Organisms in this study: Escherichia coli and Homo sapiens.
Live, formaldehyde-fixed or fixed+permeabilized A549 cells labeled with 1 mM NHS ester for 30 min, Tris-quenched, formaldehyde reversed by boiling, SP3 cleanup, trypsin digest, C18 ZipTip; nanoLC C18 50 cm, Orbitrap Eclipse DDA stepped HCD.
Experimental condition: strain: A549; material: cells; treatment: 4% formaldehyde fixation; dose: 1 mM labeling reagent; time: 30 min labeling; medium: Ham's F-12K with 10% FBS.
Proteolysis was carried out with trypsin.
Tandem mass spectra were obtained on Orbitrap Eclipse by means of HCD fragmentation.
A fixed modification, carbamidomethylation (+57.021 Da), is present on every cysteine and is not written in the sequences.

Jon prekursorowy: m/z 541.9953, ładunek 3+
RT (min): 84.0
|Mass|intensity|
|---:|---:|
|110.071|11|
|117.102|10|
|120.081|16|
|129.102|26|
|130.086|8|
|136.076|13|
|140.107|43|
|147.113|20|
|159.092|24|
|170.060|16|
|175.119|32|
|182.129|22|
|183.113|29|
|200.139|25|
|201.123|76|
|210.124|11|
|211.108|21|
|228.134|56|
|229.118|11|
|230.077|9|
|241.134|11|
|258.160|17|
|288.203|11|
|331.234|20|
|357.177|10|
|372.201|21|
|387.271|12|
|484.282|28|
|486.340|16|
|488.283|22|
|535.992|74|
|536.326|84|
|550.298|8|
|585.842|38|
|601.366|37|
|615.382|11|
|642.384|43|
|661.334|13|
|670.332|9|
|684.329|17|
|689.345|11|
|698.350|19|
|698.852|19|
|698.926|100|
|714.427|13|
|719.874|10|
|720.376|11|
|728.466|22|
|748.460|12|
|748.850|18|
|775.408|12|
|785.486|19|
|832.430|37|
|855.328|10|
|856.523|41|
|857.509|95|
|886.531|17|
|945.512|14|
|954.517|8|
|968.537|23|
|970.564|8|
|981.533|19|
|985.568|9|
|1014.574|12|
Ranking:
1. QVLIRPCSK[Propionyl]VIVR, 90%
Formula: C72H130N22O18S
Monoisotopic mass: 1622.9654 Da
Cleavages seen: 9 of 12
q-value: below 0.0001
From protein: Small ribosomal subunit protein uS8 (RPS15A, P62244)
Protein positions: 24-36
Measured neutral mass: 1622.964 Da
Residues the ladder does not order: P6-S8, I11-V12
Peak assignments:
y1 175.12
a2 200.14
b2-H2O 210.12
b2-NH3 211.11
b2 228.13
y3 387.27
y4 486.34
precursor-H2O+++ 535.99
precursor-H2O+++ isotope 536.33
y9++ 585.84
y10++ 642.38
y11++ 698.93
y12++ 748.46
b8 954.52
y8 1014.57